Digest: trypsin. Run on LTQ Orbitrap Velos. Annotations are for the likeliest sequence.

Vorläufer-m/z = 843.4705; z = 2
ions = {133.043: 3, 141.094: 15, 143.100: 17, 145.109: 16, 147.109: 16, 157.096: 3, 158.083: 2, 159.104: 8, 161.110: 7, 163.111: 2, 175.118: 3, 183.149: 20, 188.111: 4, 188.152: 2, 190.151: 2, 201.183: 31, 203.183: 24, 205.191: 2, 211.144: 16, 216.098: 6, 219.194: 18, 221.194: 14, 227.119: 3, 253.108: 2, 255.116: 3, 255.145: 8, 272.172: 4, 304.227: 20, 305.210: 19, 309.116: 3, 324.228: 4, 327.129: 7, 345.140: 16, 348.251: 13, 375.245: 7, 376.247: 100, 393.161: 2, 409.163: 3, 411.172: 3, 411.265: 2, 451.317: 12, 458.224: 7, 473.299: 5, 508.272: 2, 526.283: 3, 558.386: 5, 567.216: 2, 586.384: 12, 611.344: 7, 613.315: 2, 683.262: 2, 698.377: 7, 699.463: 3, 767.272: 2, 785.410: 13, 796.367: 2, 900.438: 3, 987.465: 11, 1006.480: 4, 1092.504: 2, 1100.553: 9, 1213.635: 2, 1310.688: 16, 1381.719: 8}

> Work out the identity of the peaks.
451.317 = y1 | 611.344 = y2 | 698.377 = y3 | 785.410 = y4 | 900.438 = y5 | 987.465 = y6 | 1100.553 = y7 | 1213.635 = y8 | 1310.688 = y9 | 376.247 = b1 | 473.299 = b2 | 586.384 = b3 | 699.463 = b4 | 348.251 = a1 | 558.386 = a3 | 324.228 = int. PIL | 526.283 = int. PILSD | 613.315 = int. PILSDS | 133.043 = imm C(cam) | 305.210 = intact tag

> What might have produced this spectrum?
[iTRAQ8plex]-APILSDSSC[Carbamidomethyl]K[iTRAQ8plex]
Conf.: near certain
Close rivals: none close

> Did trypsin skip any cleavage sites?
No missed sites.